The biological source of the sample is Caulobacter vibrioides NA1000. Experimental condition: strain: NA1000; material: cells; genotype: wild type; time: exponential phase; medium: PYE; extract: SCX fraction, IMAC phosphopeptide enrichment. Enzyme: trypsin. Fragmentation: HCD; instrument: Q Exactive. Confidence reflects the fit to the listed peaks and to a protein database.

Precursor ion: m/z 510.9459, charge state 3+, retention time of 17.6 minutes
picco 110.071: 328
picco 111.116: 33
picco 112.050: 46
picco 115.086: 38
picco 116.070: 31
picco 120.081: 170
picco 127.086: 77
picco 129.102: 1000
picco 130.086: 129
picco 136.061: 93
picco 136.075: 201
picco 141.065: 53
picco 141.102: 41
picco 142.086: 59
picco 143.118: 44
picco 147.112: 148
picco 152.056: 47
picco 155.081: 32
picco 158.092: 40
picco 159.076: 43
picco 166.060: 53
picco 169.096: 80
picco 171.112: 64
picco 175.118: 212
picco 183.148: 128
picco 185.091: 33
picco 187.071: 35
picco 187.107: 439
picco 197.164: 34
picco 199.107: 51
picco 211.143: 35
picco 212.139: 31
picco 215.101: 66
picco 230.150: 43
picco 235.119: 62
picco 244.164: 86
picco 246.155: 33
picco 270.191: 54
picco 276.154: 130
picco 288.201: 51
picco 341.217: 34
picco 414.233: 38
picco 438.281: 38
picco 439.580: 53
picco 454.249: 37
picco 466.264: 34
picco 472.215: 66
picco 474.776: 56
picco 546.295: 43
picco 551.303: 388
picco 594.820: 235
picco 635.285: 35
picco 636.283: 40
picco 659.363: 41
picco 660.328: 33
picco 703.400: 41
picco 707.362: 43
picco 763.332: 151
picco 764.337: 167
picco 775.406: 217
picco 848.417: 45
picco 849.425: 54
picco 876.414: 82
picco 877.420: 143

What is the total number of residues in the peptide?
Peptide length = 13 residues.

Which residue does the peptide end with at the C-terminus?
Arginine (R)

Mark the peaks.
a2+ (187.107); y10++ (594.820); y6+ (775.406); y1+ (175.118); imm. F (120.081); b2+ (215.101); y2-H2O+ (270.191); y11+++ (439.580); y2+ (288.201); y9++ (546.295); y1-NH3+ (158.092); int(KPST) (414.233)

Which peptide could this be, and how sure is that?
DVKPSTKPNFELR
Confidence in the match: very strong